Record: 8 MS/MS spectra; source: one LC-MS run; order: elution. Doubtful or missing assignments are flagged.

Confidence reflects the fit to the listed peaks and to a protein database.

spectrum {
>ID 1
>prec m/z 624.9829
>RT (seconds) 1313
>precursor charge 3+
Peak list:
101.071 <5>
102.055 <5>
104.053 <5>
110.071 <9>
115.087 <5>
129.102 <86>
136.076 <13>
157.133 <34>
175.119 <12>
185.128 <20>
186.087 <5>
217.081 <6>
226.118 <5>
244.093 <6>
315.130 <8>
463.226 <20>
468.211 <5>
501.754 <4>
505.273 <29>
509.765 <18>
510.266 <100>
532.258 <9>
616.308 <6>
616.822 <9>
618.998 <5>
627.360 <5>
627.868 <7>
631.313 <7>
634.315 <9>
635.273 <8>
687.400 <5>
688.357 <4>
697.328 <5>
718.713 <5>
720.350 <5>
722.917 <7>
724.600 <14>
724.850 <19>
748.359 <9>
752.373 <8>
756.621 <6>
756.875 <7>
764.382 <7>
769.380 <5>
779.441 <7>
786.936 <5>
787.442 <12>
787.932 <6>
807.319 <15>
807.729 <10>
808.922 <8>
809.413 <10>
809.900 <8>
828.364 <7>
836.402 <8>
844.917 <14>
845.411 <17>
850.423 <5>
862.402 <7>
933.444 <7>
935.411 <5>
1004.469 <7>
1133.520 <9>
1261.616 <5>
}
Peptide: GIIANESALSDVRGEEGR, probability 60%
Precursor neutral mass: 1871.927 Da
Assigned peaks: 102.06 (imm. E), 175.12 (y1+), 748.36 (b15-NH3++), 756.88 (b15++), 1004.47 (y9+)

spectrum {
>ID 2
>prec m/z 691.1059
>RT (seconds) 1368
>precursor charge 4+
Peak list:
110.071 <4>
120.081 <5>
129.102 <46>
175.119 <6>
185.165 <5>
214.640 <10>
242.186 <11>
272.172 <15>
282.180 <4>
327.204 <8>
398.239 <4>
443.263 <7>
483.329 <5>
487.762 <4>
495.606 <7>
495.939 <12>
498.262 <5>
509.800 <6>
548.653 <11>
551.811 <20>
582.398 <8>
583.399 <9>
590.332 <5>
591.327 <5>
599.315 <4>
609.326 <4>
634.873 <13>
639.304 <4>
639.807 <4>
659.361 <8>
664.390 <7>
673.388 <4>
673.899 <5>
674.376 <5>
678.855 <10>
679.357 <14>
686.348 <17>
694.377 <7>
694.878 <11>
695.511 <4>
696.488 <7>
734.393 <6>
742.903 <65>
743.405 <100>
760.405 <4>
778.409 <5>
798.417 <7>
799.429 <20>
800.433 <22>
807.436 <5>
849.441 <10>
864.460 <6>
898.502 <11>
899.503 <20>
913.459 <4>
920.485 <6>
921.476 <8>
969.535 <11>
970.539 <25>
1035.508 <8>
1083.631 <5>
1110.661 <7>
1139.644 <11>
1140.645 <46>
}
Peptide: KSQVFSTAADNQPAVDIRICQGERK, probability 90%
Modifications: none
Error: -1.2 ppm
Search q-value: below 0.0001
From protein: Chaperone protein DnaK (dnaK, B2UKV6)
Precursor neutral mass: 2760.394 Da
Assigned peaks: 120.08 (imm. F), 129.10 (y1-H2O+), 443.26 (b4+), 495.61 (y13+++), 495.94 (y13+++ 13C), 551.81 (y9++), 590.33 (b5+), 609.33 (y10++), 639.30 (b12++), 639.81 (b12++ 13C), 659.36 (b6-H2O+), 694.38 (y12++), 694.88 (y12++ 13C), 734.39 (y13-NH3++), 742.90 (y13++), 743.41 (y13++ 13C), 760.41 (b7-H2O+), 778.41 (b7+), 798.42 (y14-NH3++), 849.44 (b8+), 920.49 (b9+), 921.48 (y16++), 1035.51 (b10+)
Looks chimeric with: LKGLAVISTPEPR [z=2] - 175.12 (y1+), 242.19 (b2+), 272.17 (y2+), 483.33 (b5+), 582.40 (b6+), 599.32 (y5+), 686.35 (y6+), 799.43 (y7+), 898.50 (y8+), 969.54 (y9+), 1139.64 (y11+)

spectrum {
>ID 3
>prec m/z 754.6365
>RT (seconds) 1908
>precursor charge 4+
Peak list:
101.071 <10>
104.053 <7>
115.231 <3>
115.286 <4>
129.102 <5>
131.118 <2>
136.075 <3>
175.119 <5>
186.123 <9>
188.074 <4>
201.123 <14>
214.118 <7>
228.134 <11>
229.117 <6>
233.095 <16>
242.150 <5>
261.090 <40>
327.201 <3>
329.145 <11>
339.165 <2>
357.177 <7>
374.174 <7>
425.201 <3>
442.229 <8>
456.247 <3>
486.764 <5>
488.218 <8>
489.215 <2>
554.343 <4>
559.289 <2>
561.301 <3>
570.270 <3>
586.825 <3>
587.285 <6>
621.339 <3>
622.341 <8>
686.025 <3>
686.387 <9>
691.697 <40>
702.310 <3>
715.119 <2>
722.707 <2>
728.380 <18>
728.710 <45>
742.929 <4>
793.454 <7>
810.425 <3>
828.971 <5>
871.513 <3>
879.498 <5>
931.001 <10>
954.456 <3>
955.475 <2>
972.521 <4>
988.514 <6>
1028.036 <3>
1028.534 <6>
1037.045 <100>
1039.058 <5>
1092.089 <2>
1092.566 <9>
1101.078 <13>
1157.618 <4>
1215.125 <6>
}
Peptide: MEINVDIQPDCTATLKASIPAETTAARR, probability 99%
Modifications: none
Error: +0.1 ppm
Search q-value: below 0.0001
From protein: Trigger factor (tig, B2UQZ3)
Precursor neutral mass: 3014.517 Da
Assigned peaks: 101.07 (imm. Q), 104.05 (imm. M), 175.12 (y1+), 186.12 (int(NV-CO)), 201.12 (int(SI)), 214.12 (int(NV)), 228.13 (int(IN)), 229.12 (int(DI)), 233.10 (a2+), 242.15 (int(IQ)), 261.09 (b2+), 327.20 (int(INV)), 329.15 (int(NVD)), 339.17 (int(EIN-H2O)), 357.18 (int(EIN)), 374.17 (b3+), 442.23 (int(INVD)), 456.25 (int(EINV)), 486.76 (y9++), 488.22 (b4+), 559.29 (a5+), 586.83 (y11++), 587.29 (b5+), 622.34 (y12++), 686.39 (y13++), 691.70 (y20+++), 702.31 (b6+), 742.93 (y14++), 793.45 (y15++), 810.43 (y23+++), 828.97 (y16++), 879.50 (y17++), 931.00 (y18++), 972.52 (y9+), 988.51 (y19++), 1028.04 (y20-H2O++), 1028.53 (y20-NH3++), 1037.05 (y20++), 1092.57 (y21-NH3++), 1101.08 (y21++), 1157.62 (y22++), 1215.13 (y23++)

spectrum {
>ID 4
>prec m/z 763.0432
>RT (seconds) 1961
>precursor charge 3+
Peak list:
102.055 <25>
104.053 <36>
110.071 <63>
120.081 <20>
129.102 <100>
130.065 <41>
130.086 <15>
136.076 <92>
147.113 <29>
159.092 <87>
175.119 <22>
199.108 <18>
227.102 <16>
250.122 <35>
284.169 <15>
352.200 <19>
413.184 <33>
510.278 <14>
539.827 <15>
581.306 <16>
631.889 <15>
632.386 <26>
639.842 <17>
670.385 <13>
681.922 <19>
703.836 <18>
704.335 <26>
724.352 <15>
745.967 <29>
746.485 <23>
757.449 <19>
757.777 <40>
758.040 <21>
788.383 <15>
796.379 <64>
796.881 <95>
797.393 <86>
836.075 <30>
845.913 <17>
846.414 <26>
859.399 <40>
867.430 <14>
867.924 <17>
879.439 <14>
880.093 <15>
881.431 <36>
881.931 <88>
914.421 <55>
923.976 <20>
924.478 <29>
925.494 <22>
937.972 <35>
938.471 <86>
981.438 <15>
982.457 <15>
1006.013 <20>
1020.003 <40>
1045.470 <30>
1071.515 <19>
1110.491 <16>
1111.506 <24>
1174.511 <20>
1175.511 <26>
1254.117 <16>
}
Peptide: RNPEMFGFGRVDANVALYCK, probability 90%
Modifications: none
Error: +1.7 ppm
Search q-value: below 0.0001
From protein: Chaperone protein HtpG (htpG, B2UP42)
Precursor neutral mass: 2286.108 Da
Assigned peaks: 102.06 (imm. E), 104.05 (imm. M), 120.08 (imm. F), 129.10 (y1-H2O+), 130.09 (y1-NH3+), 136.08 (imm. Y), 147.11 (y1+), 250.12 (y2+), 413.18 (y3+), 703.84 (b12++), 704.34 (b12++ 13C), 796.38 (b14++), 796.88 (b14++ 13C), 845.91 (b15++), 846.41 (b15++ 13C), 881.43 (b16++), 937.97 (b17++)
Looks chimeric with: TLHTQYDWEMPEWVRMDPQQKEAWYNYHK [z=5] - 352.20 (b3+), 581.31 (b5+), 859.40 (b7+), 1045.47 (b8+), 1174.51 (b9+)

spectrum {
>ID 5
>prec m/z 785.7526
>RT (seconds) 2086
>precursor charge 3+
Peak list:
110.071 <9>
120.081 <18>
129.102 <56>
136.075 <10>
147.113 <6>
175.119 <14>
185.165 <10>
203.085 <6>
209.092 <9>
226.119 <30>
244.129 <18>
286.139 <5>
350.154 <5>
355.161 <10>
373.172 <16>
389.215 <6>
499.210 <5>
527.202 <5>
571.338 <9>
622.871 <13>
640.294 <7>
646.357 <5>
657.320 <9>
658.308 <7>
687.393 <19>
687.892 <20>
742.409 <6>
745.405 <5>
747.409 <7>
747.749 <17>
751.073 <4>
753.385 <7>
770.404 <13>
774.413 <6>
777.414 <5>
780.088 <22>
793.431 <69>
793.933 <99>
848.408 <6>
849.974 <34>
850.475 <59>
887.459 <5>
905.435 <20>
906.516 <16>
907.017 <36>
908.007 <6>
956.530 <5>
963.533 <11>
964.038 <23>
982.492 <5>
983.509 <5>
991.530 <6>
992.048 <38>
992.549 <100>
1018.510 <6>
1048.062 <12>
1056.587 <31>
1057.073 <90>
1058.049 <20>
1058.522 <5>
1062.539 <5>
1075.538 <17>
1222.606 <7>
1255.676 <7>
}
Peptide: DKEGNLLPDEERTTVLGSLLR, probability 90%
Modifications: none
Error: -3.5 ppm
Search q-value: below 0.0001
From protein: Sugar transferase (Amuc_2080, B2UPB8)
Precursor neutral mass: 2354.236 Da
Assigned peaks: 175.12 (y1+), 226.12 (b2-H2O+), 244.13 (b2+), 355.16 (b3-H2O+), 373.17 (b3+), 622.87 (y11++), 640.29 (b6-NH3+), 657.32 (b6+), 687.39 (y12++), 687.89 (y12++ 13C), 742.41 (a7+), 747.41 (y20+++), 747.75 (y20+++ 13C), 753.39 (b7-NH3+), 770.40 (b7+), 780.09 (parent-NH3+++), 793.43 (y14++), 793.93 (y14++ 13C), 849.97 (y15++), 850.48 (y15++ 13C), 906.52 (y16++), 963.53 (y17++), 964.04 (y17++ 13C), 982.49 (b9+), 992.05 (y18++), 1048.06 (y19-NH3++)

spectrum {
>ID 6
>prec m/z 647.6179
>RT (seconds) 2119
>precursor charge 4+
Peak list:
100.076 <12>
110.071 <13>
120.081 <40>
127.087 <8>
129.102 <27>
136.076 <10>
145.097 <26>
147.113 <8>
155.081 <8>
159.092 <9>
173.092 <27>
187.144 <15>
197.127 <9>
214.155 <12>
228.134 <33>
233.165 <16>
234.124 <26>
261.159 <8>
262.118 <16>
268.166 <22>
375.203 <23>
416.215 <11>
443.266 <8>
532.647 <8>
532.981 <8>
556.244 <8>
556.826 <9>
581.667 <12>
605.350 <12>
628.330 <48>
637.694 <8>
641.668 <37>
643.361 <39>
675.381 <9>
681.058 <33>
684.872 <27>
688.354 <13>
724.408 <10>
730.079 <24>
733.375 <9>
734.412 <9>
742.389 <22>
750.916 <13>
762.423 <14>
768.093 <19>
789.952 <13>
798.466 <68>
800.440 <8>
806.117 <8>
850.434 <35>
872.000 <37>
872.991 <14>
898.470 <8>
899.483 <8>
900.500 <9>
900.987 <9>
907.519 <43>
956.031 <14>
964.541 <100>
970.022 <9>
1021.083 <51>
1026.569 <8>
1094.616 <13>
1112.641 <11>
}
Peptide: ATLNFLNAFPEEIRLRGEKLQK, probability 90%
Modifications: none
Error: +5.5 ppm
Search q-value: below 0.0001
From protein: Non-specific serine/threonine protein kinase (Amuc_1769, B2UMN1)
Precursor neutral mass: 2586.442 Da
Assigned peaks: 120.08 (imm. F), 129.10 (y1-H2O+), 145.10 (a2+), 147.11 (y1+), 155.08 (b2-H2O+), 173.09 (b2+), 228.13 (int(LN)), 233.17 (int(FL-CO)), 234.12 (int(NF-CO)), 261.16 (int(FL)), 262.12 (int(NF)), 268.17 (b3-H2O+), 375.20 (int(LNF)), 532.65 (y13+++), 532.98 (y13+++ 13C), 581.67 (y14+++), 605.35 (y15+++), 643.36 (y16+++), 681.06 (y17+++), 730.08 (y18+++), 768.09 (y19+++), 789.95 (y13-NH3++), 798.47 (y13++), 872.00 (y14++), 907.52 (y15++), 956.03 (y16-NH3++), 964.54 (y16++), 1021.08 (y17++), 1094.62 (y18++)

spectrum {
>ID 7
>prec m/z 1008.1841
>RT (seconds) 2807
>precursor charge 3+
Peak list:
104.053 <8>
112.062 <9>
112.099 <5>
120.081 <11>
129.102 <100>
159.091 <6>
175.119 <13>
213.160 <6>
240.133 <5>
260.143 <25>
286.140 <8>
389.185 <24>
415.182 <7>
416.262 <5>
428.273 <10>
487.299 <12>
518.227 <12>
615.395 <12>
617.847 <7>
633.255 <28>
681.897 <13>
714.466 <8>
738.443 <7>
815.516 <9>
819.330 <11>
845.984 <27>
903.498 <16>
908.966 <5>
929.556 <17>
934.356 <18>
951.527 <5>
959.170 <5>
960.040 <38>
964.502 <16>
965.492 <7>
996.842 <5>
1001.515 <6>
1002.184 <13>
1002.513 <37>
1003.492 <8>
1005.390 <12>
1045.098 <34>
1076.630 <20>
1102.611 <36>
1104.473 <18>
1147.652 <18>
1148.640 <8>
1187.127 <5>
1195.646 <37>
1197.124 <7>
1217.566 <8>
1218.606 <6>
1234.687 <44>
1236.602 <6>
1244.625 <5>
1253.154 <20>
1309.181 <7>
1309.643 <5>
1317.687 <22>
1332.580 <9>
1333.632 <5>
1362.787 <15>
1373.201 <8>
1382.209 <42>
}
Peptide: MKEEDWDAVLDTNLKSAFNTVKALQR, probability 99%
Modifications: none
Error: +2.5 ppm
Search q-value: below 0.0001
From protein: 3-oxoacyl-[acyl-carrier-protein] reductase (Amuc_0994, B2UQT7)
Precursor neutral mass: 3021.530 Da
Assigned peaks: 104.05 (imm. M), 120.08 (imm. F), 159.09 (imm. W), 175.12 (y1+), 213.16 (int(VL)), 260.14 (b2+), 286.14 (int(DAV)), 389.19 (b3+), 416.26 (y3+), 487.30 (y4+), 518.23 (b4+), 615.40 (y5+), 617.85 (y11++), 633.26 (b5+), 681.90 (y12++), 714.47 (y6+), 738.44 (y13++), 815.52 (y7+), 819.33 (b6+), 845.98 (y15++), 903.50 (y16++), 929.56 (y8+), 934.36 (b7+), 951.53 (y17-NH3++), 960.04 (y17++), 964.50 (y25+++), 1002.18 (parent-H2O+++), 1002.51 (parent-NH3+++), 1005.39 (b8+), 1045.10 (y19++), 1076.63 (y9+), 1102.61 (y20++), 1104.47 (b9+), 1147.65 (y10+), 1187.13 (y21-NH3++), 1195.65 (y21++), 1217.57 (b10+), 1234.69 (y11+), 1244.63 (y22-NH3++), 1253.15 (y22++), 1309.18 (y23-NH3++), 1317.69 (y23++), 1332.58 (b11+), 1362.79 (y12+), 1373.20 (y24-H2O++), 1382.21 (y24++)

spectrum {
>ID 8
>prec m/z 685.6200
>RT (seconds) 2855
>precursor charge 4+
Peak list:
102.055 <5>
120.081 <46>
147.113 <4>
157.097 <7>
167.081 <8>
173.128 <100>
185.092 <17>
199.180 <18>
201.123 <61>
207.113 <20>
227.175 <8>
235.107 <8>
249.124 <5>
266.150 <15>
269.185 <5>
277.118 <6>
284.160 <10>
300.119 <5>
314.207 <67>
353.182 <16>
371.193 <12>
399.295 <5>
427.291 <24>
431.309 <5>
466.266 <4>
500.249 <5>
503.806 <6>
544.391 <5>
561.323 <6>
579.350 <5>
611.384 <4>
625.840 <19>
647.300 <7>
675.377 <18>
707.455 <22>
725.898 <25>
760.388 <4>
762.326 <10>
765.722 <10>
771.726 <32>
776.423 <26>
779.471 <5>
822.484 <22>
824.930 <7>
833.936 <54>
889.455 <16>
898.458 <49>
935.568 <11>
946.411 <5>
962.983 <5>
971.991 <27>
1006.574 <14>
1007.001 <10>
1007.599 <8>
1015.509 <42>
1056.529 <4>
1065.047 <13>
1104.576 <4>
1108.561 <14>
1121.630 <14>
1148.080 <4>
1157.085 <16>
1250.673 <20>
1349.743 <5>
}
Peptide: SIIIPSVSFEDTTVEDAIDYLRKK, probability 99%
Modifications: none
Error: +4.8 ppm
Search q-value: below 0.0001
From protein: Type II and III secretion system protein (Amuc_1098, B2UR39)
Precursor neutral mass: 2738.451 Da
Assigned peaks: 102.06 (imm. E), 120.08 (imm. F), 147.11 (y1+), 157.10 (int(PS-CO)), 167.08 (int(PS-H2O)), 173.13 (a2+), 185.09 (int(PS)), 199.18 (int(II-CO)), 201.12 (b2+), 207.11 (int(SF-CO)), 227.18 (int(II)), 235.11 (int(SF)), 249.12 (int(FE-CO)), 266.15 (int(PSV-H2O)), 277.12 (int(FE)), 284.16 (int(PSV)), 314.21 (b3+), 371.19 (int(PSVS)), 399.30 (a4+), 427.29 (b4+), 431.31 (y3+), 503.81 (y8++), 544.39 (y4+), 561.32 (y9++), 625.84 (y10++), 647.30 (int(PSVSFE)), 675.38 (y11++), 707.46 (y5+), 725.90 (y12++), 771.73 (y20+++), 776.42 (y13++), 779.47 (b8-H2O+), 822.48 (y6+), 824.93 (y14-H2O++), 833.94 (y14++), 889.46 (y15-H2O++), 898.46 (y15++), 935.57 (y7+), 962.98 (y16-H2O++), 971.99 (y16++), 1007.00 (y17-NH3++), 1015.51 (y17++), 1056.53 (y18-NH3++), 1065.05 (y18++), 1108.56 (y19++), 1121.63 (y9+), 1148.08 (y20-H2O++), 1157.09 (y20++), 1250.67 (y10+), 1349.74 (y11+)

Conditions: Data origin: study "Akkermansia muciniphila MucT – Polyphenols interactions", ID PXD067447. The sample was taken from Akkermansia muciniphila ATCC BAA-835. Recorded for this sample: strain: MucT (ATCC BAA-835); material: cells; medium: basal medium; treatment: vehicle control; time: 21 h. Digestion of the proteins employed trypsin. Acquired on Orbitrap Exploris 480 with HCD.